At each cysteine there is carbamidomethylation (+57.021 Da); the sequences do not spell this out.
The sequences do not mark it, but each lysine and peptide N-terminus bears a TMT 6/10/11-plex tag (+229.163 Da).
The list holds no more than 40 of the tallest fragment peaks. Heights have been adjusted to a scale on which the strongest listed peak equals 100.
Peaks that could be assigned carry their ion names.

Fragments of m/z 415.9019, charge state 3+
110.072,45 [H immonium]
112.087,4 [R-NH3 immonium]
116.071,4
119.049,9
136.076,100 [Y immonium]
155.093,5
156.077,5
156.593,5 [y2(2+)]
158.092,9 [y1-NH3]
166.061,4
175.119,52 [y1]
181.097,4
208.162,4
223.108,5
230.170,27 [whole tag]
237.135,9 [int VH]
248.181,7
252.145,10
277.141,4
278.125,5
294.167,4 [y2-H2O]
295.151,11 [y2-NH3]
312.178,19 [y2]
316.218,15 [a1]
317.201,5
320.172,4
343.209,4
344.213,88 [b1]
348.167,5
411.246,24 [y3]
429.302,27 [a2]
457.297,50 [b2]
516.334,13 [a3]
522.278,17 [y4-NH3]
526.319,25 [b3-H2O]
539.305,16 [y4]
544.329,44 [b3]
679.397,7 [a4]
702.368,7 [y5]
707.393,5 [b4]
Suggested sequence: NLSYQVHR (99%)
Theoretical neutral mass: 1244.6829 Da; Precursor error: +0.8 ppm; Matched intensity: 88%; Cleavages seen: 7 of 7; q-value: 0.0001; Source protein: Catenin delta-1 (CTNND1, O60716); Position in protein: 585-592; Protein's organism: Homo sapiens; Neutral mass: 1244.684 Da; Order taken from the database: none

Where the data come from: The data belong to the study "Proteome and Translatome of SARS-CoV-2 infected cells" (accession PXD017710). The origin of the sample is Homo sapiens. The peptides come from proteins digested with trypsin. Acquisition details: instrument Q Exactive HF, fragmentation HCD.